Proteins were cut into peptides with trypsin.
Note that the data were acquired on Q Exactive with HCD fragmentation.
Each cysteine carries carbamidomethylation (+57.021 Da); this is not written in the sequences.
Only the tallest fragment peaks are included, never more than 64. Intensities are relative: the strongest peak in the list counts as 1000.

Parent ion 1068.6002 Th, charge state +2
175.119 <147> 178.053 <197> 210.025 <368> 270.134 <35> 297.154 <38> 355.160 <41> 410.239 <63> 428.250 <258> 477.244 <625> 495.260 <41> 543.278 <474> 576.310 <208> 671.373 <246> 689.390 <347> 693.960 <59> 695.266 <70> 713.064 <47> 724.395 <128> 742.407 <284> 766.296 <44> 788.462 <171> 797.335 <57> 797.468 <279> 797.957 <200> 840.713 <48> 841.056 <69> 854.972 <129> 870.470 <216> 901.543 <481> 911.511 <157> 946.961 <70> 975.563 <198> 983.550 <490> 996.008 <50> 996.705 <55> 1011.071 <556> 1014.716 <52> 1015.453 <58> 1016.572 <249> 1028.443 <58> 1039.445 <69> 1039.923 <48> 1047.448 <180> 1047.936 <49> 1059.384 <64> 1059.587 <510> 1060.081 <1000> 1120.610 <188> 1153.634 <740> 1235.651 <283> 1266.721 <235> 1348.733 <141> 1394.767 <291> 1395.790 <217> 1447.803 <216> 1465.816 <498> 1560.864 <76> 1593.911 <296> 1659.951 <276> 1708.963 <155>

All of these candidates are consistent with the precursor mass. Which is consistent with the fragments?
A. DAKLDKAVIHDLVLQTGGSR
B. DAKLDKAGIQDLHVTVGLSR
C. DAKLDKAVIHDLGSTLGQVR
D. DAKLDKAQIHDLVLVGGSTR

D, sequence DAKLDKAQIHDLVLVGGSTR.

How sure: 0.90
Fragment matches: 175.119 (y(1)), 297.154 (b(3)-H2O), 410.239 (b(4)-H2O), 428.250 (b(4)), 477.244 (y(5)), 543.278 (b(5)), 576.310 (y(6)), 671.373 (b(6)), 689.390 (y(7)), 724.395 (b(13)++), 742.407 (b(7)), 788.462 (y(8)), 797.468 (y(15)++), 854.972 (y(16)++), 870.470 (b(8)), 901.543 (y(9)), 911.511 (y(17)++), 975.563 (y(18)++), 983.550 (b(9)), 1011.071 (y(19)++), 1016.572 (y(10)), 1059.587 (precursor-H2O++), 1060.081 (precursor-NH3++), 1120.610 (b(10)), 1153.634 (y(11)), 1235.651 (b(11)), 1266.721 (y(12)), 1348.733 (b(12)), 1394.767 (y(13)), 1447.803 (b(13)), 1465.816 (y(14)), 1560.864 (b(14)), 1593.911 (y(15)), 1659.951 (b(15)), 1708.963 (y(16))